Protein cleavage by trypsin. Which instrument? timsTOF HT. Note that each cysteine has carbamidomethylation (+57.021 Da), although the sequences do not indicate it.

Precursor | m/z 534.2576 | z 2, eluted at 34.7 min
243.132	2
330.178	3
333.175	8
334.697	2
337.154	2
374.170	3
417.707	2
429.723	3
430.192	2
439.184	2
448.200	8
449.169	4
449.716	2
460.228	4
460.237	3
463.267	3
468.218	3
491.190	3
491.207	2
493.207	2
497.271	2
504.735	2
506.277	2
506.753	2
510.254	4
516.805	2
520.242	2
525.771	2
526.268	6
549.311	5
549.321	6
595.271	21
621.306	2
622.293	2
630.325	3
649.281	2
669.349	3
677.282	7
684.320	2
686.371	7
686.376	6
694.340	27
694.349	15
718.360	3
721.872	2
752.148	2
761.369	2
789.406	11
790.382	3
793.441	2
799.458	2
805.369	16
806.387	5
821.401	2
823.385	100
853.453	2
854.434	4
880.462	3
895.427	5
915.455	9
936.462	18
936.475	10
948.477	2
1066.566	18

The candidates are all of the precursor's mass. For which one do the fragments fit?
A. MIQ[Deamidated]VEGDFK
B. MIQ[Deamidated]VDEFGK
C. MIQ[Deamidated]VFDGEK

MIQ[Deamidated]VFDGEK, option C. Count of matched b and y ions: 5 for A, 5 for B and 7 for C.

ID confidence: 0.99
Peak labels:
  823.385 y7
  694.340 y6
  595.271 y5
  936.462 y8
  805.369 y7-H2O
  333.175 y3
  448.200 y4
  460.228 y8-NH3++
  374.170 b3
  491.207 int(Q[Deamidated]VFD)
  243.132 int(IQ[Deamidated])
  430.192 y4-H2O